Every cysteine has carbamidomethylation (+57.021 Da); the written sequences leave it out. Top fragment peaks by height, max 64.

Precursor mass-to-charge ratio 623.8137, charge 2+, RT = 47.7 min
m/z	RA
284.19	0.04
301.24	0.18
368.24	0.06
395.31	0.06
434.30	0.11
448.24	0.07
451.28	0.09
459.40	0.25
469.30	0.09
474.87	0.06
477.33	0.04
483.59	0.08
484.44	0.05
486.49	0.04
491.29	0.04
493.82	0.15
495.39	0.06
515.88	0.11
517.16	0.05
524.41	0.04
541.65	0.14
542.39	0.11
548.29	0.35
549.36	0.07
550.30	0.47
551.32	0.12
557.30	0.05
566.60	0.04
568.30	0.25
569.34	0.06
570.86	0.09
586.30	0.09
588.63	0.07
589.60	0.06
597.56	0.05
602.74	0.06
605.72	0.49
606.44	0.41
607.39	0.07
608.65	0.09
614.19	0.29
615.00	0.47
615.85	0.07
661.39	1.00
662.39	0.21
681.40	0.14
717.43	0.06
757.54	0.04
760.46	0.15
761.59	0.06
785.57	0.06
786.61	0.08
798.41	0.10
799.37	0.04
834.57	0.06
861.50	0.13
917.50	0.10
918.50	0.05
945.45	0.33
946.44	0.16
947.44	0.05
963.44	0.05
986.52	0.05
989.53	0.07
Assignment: EQQTVLNCVR (confident)
Formula: C50H87N17O18S
Cleavages seen: 6 of 9
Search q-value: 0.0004
Stretches of unproven order: E1-Q2, C8-R10
What each peak is: b3-H2O at 368.24, y3 at 434.30, b4-H2O at 469.30, y8++ at 495.39, y4 at 548.29, y4 isotope at 549.36, y9-H2O++ at 550.30, b5-H2O at 568.30, b5 at 586.30, precursor-H2O++ at 615.00, y5 at 661.39, y5 isotope at 662.39, b6-H2O at 681.40, y6 at 760.46, y6 isotope at 761.59, y7 at 861.50, y8 at 989.53

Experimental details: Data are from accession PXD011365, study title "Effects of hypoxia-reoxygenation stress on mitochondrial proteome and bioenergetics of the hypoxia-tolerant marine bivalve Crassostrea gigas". Biological source: Magallana gigas. The sample: material: gill mitochondria; extract: phosphoprotein-enriched mitochondrial proteins. Proteins were subjected to digestion with trypsin. Fragmentation | CID. MS2 resolution: low (0.5 m/z tolerance).